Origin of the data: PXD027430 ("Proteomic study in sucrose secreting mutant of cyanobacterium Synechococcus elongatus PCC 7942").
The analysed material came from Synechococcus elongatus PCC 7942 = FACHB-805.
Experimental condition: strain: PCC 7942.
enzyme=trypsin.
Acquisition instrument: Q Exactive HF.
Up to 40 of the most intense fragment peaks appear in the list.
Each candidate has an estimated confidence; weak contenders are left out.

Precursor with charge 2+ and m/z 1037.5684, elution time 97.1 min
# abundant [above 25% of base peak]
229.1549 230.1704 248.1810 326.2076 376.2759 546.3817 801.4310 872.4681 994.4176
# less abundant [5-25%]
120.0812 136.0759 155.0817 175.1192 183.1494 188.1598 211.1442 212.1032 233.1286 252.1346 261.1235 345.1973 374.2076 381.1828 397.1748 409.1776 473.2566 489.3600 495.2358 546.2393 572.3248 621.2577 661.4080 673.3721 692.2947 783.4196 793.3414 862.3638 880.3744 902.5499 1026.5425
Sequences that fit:
1. (tmt)-DQVTQAPGPWGPATLPPL, probability 90%
Modifications: a TMT 6/10/11-plex tag on the N-terminus | Monoisotopic mass: 2073.1098 Da | Precursor error: +6.0 ppm | Explained intensity: 50% | Bond coverage: 9 of 17 | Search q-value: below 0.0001 | Residues the ladder does not order: P7-G8, P9-L15, P17-L18
Fragment matches: 326.2076: y3, 230.1704: intact tag, 229.1549: y2, 872.4681: b6, 801.4310: b5, 252.1346: PGP internal, 345.1973: b1, 572.3248: b3, 473.2566: b2, 211.1442: y2-H2O, 1026.5425: b8, 673.3721: b4, 495.2358: PGPWG internal, 783.4196: b5-H2O